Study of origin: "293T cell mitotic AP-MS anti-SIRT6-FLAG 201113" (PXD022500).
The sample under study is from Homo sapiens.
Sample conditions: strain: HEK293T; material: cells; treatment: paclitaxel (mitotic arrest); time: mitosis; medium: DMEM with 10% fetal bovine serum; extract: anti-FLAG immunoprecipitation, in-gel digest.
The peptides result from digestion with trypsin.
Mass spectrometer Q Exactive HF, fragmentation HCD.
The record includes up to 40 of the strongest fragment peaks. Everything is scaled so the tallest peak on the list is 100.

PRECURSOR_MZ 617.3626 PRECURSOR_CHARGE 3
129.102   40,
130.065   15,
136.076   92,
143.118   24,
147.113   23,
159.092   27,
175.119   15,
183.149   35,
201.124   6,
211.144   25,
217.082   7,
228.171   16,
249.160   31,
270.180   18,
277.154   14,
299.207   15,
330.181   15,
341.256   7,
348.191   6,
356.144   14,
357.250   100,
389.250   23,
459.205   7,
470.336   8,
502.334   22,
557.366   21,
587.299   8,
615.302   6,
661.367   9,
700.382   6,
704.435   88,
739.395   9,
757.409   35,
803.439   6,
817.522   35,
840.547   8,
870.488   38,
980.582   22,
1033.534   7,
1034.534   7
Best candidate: IK[Carbamidomethyl]SLEEIYLFSLPIK
Confidence: 0.35
Alternatives: [Carbamidomethyl]-IKSLEEIYLFSLPIK 0.35; another sequence or form 0.30
The site of the modification is ambiguous.
Precursor neutral mass: 1849.066 Da
Fragment ions (top candidate): 147.113 y1 | 357.250 y3 | 470.336 y4 | 557.366 y5 | 704.435 y6 | 817.522 y7 | 980.582 y8 | 299.207 b2 | 757.409 b6 | 870.488 b7 | 129.102 y1-H2O | 270.180 y5-H2O²⁺ | 739.395 b6-H2O | 183.149 internal-LP-CO | 201.124 internal-SL | 211.144 internal-LP | 249.160 internal-IY-CO | 277.154 internal-IY | 330.181 internal-LFS-H2O | 348.191 internal-LFS | 459.205 internal-SLEE | 136.076 imm(Y)